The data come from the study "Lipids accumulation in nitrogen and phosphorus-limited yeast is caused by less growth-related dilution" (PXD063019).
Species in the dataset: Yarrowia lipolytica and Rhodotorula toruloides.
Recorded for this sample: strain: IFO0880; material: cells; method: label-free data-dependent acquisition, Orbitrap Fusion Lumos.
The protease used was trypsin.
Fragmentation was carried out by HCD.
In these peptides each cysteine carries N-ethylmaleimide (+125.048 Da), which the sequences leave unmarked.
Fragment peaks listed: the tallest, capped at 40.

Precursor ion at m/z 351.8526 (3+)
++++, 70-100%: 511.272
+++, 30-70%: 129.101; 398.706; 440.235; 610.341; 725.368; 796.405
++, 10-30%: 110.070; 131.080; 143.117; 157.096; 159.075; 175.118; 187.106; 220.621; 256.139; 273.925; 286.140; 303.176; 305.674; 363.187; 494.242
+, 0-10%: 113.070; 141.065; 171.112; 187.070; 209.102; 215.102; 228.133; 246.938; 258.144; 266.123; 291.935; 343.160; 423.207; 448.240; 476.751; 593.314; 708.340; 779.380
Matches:
* TGVADVAHQR	99%
Calculated mass: 1052.5363 Da; Cleavages seen: 9 of 9; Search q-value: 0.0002; Source protein: Eukaryotic translation initiation factor 3 subunit B (PRT1, A0A0K3CEB3); Protein positions: 172-181; Species: Rhodotorula toruloides; Measured neutral mass: 1052.536 Da; Order not shown by the fragments: none
Fragment ions: 511.272 [y4]; 796.405 [y7]; 129.101 [internal GV-CO]; 610.341 [y5]; 725.368 [y6]; 440.235 [y3]; 398.706 [y7^2]; 159.075 [b2]; 305.674 [y5^2]; 303.176 [y2]; 363.187 [y6^2]; 131.080 [a2]; 286.140 [internal VAD]; 256.139 [y4^2]; 220.621 [y3^2]; 175.118 [y1]; 157.096 [internal GV]; 187.106 [internal DV-CO]; 143.117 [internal VA-CO]; 110.070 [immonium H]; 494.242 [y4-NH3]; 476.751 [y9^2]; 141.065 [b2-H2O]; 448.240 [y8^2]; 187.070 [internal AD]; 171.112 [internal VA]; 423.207 [y3-NH3]; 343.160 [internal GVAD]; 708.340 [y6-NH3]; 228.133 [internal GVA]; 258.144 [b3]; 779.380 [y7-NH3]; 209.102 [internal AH]; 215.102 [internal DV]; 593.314 [y5-NH3]; 266.123 [internal HQ]